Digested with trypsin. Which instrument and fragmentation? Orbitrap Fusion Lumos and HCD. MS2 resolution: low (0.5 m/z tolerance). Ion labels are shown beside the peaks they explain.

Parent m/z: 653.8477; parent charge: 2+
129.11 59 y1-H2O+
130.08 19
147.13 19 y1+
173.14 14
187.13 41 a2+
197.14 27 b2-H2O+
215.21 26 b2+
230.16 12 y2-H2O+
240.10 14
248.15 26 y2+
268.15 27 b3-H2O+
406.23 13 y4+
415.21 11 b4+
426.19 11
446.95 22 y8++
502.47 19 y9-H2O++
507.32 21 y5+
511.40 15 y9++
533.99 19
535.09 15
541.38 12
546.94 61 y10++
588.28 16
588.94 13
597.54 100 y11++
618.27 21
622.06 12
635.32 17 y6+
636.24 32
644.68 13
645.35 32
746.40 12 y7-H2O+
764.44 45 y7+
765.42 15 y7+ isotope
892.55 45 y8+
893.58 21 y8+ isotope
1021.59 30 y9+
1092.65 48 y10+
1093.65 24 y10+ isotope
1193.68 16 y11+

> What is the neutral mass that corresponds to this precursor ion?
Multiplying (m/z − 1.00728) by 2 gives a neutral mass of 1305.681 Da.

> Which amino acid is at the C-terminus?
That is lysine (K).

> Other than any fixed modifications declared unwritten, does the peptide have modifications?
No, none.

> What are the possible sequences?
ITAEKEQTSATK
Confidence in the match: firm

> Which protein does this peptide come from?
Uncharacterized protein (Tb04.2L9.800, Q581S8), residues 301 to 312.

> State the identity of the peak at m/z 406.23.
Identity of m/z 406.23: y4+ - the last 4 residues (SATK), charge 1+.

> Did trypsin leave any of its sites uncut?
Uncut after K5; total 1.

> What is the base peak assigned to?
m/z: 597.54 | Ion: y11++ | Description: the last 11 residues (TAEKEQTSATK), charge 2+